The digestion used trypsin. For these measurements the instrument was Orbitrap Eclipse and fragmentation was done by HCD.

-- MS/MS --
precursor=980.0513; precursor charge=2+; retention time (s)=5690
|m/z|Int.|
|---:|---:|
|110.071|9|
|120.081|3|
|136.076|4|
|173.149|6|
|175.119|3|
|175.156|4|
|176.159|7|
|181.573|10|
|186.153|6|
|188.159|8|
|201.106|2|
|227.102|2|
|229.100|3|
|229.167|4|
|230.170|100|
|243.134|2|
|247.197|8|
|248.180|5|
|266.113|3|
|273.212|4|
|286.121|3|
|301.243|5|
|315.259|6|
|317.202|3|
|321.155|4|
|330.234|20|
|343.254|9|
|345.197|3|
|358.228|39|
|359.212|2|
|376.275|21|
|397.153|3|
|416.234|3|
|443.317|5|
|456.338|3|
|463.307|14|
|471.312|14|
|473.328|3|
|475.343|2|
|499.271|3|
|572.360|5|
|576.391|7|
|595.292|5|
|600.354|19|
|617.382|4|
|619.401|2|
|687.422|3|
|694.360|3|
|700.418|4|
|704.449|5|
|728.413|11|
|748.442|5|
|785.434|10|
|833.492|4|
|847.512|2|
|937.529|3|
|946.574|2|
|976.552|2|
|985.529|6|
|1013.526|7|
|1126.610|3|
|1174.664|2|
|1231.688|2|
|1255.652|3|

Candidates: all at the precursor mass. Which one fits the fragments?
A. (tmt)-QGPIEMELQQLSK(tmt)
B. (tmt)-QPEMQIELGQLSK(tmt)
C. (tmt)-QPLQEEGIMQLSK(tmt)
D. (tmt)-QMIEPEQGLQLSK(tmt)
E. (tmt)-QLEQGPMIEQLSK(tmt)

Candidate E: (tmt)-QLEQGPMIEQLSK(tmt).

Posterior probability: 99%
Peak annotations:
y1	376.275
y2	463.307
y3	576.391
y4	704.449
y5	833.492
y6	946.574
y8	1174.664
y9	1231.688
b1	358.228
b2	471.312
b3	600.354
b4	728.413
b5	785.434
b7	1013.526
b8	1126.610
b9	1255.652
y4-NH3	687.422
a1	330.234
a2	443.317
a3	572.360
a4	700.418
a7	985.529
internal-PM-CO	201.106
internal-PM	229.100
internal-LE	243.134
internal-GPM	286.121
tag ion	230.170